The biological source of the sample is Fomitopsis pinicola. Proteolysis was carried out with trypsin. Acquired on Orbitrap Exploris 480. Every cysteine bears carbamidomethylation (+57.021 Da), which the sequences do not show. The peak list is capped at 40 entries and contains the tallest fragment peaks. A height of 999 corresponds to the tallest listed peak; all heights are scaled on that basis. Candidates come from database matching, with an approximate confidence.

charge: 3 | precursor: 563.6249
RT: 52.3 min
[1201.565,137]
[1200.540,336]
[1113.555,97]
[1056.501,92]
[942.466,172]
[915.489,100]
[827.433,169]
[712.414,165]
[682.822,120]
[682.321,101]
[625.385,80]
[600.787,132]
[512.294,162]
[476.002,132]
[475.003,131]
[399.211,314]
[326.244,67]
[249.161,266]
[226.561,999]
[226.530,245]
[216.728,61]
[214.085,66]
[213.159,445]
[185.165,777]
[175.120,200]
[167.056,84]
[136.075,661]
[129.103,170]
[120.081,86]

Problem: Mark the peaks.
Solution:
ion	m/z
y1 +R	175.120
y3 +SH	399.211
y4 +I	512.294
y5 +L	625.385
y6 +S	712.414
y7 +D	827.433
y8 +D	942.466
y9 +N	1056.501
y11 +SG	1200.540
y11^2+	600.787
y12^2+ +Y	682.321
b2 +IV	213.159
b3 +L	326.244
a2	185.165
Imm-Y	136.075
y12^2+ 13C	682.822

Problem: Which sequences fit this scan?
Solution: IVLYSGNDDSLISHR
ID confidence: almost certain
Alternatives: none

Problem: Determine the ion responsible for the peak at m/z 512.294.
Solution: For m/z 512.294, the assignment is y4: the last 4 residues (ISHR), charge 1+.

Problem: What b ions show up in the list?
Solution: b2 and b3.

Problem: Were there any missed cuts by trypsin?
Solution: No missed sites.